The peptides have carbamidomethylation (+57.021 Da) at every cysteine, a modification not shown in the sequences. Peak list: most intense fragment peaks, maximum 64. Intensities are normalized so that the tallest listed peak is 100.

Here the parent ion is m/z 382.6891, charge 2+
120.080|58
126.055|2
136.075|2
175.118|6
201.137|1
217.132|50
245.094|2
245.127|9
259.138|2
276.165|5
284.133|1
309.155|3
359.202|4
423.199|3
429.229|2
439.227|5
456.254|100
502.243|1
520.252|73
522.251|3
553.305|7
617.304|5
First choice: FPPM(+15.99)TR 99%
Modified residues: oxidation on M4
Chemical formula: C34H53N9O9S
Explained intensity: 95%
Backbone bonds with an ion: 5 of 5
Taxon: Homo sapiens
Order not fixed by the main ion series: none
Assignments: 456.254 [y4-CH4SO], 520.252 [y4], 120.080 [immonium F], 217.132 [a2], 245.127 [b2], 553.305 [y5-CH4SO], 175.118 [y1], 617.304 [y5], 276.165 [y2], 359.202 [y3-CH4SO], 423.199 [y3], 309.155 [y5^2], 259.138 [y2-NH3], 245.094 [int(PM(+15.99))], 502.243 [y4-H2O]

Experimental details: Sample organism: Homo sapiens. The protein sample was treated with trypsin for digestion. The experiment used HCD for fragmentation.